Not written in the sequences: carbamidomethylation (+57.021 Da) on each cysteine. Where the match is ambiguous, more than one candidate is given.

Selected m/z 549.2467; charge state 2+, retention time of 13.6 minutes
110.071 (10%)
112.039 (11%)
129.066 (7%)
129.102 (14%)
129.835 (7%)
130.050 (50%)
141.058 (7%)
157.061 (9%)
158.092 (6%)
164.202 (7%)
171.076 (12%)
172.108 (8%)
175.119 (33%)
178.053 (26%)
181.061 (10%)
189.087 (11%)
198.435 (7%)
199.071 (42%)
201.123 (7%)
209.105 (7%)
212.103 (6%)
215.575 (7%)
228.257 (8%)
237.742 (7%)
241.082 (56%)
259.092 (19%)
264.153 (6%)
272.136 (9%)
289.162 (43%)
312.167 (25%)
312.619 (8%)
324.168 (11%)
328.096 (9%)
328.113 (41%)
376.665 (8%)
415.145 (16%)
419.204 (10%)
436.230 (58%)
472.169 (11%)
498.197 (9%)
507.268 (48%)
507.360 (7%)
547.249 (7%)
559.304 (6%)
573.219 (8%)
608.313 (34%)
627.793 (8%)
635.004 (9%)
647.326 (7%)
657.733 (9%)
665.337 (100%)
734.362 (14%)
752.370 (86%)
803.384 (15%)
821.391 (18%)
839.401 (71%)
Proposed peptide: [Acetyl]-SESSGTAFGGR
Probability: 99%
Formula: C44H68N14O19
Intensity explained: 68%
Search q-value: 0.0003
Observed mass: 1096.479 Da
Ion assignments: b1 = 130.050 | y1-NH3 = 158.092 | y1 = 175.119 | b2-H2O = 241.082 | b2 = 259.092 | y3-NH3 = 272.136 | y3 = 289.162 | y7-H2O^2+ = 324.168 | b3-H2O = 328.113 | b4-H2O = 415.145 | y4-NH3 = 419.204 | y4 = 436.230 | b5-H2O = 472.169 | y5 = 507.268 | b6-H2O = 573.219 | y6 = 608.313 | y7-H2O = 647.326 | y7 = 665.337 | y8-H2O = 734.362 | y8 = 752.370 | y9-H2O = 821.391 | y9 = 839.401

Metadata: Digested with trypsin. The mass spectrometer was Q Exactive.